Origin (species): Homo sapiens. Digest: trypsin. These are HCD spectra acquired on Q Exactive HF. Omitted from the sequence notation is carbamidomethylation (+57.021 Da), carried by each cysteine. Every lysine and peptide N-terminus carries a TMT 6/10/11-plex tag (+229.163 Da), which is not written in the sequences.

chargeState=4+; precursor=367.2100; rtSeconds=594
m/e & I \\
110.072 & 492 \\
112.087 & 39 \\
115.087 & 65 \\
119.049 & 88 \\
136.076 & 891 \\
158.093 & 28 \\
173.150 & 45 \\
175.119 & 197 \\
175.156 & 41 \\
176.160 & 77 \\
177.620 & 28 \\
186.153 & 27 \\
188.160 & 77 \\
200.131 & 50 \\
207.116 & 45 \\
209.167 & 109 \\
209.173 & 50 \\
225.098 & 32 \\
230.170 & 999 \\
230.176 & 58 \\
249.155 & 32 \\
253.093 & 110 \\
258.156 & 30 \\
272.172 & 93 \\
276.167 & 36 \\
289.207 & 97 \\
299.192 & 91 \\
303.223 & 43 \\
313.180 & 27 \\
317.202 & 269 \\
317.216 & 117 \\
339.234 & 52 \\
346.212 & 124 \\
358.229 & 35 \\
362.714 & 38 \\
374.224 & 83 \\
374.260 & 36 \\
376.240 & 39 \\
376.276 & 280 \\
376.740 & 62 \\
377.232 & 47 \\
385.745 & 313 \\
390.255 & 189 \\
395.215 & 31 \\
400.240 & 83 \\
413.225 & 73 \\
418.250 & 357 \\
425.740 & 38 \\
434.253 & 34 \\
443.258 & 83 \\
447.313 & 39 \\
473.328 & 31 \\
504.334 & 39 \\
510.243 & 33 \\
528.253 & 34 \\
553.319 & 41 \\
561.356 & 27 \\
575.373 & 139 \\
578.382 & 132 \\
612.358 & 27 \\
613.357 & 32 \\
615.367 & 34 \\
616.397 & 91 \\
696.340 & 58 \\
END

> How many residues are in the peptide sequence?
The peptide has 8 residues.

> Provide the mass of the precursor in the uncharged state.
From (m/z − 1.00728) × 4 we get 1464.811 Da.

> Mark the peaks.
Imm-H = 110.072 | Imm-R-NH3 = 112.087 | Imm-Y = 136.076 | int. DH-CO = 225.098 | cleaved tag = 230.170 | int. DH = 253.093 | int. TR = 258.156 | a1 = 289.207 | b1 = 317.202 | y3^2 = 317.216 | y1 = 376.276 | y4-H2O^2 = 376.740 | y4-NH3^2 = 377.232 | y4^2 = 385.745 | a2 = 390.255 | int. HTR = 395.215 | b2-H2O = 400.240 | b2 = 418.250 | y5-H2O^2 = 434.253 | y5^2 = 443.258 | int. DHTR = 510.243 | a3 = 553.319 | y3-NH3 = 616.397 | b4 = 696.340

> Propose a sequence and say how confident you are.
STYDHTRK - 99%